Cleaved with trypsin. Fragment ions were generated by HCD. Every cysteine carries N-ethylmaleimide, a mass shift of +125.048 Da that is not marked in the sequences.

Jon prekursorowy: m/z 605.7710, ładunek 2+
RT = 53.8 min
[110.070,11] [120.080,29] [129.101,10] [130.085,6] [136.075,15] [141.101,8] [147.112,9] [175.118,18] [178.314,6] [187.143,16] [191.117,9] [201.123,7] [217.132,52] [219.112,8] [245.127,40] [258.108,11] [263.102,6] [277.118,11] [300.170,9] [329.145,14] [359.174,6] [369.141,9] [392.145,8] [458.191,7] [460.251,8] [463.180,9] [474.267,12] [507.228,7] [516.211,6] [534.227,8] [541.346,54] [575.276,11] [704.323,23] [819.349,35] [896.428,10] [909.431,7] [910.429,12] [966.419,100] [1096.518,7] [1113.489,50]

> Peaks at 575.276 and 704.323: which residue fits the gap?
They sit 129.047 apart, and that matches glutamate (E) (residue mass 129.043).

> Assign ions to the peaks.
mz,ion
175.118,y1 +R
460.251,y4 +EVG
575.276,y5 +D
704.323,y6 +E
819.349,y7 +D
966.419,y8 +F
1113.489,y9 +F
245.127,b2 +PF
507.228,b4 +FD
217.132,a2
263.102,int(FD)
392.145,int(FDE)
120.080,imm F

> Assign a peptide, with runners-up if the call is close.
PFFDEDEVGR - 99%

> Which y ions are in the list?
y1, y4, y5, y6, y7, y8 and y9.

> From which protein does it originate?
RHTO0S15e04324g1_1 (RHTO0S_15e04324g, A0A061BDD3, Rhodotorula toruloides), residues 652 to 661 (not unique: other genes encoding it, 2).

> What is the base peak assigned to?
You are looking at y8 at m/z 966.419, which corresponds to the last 8 residues (FDEDEVGR), charge 1+.

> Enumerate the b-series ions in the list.
b2 and b4.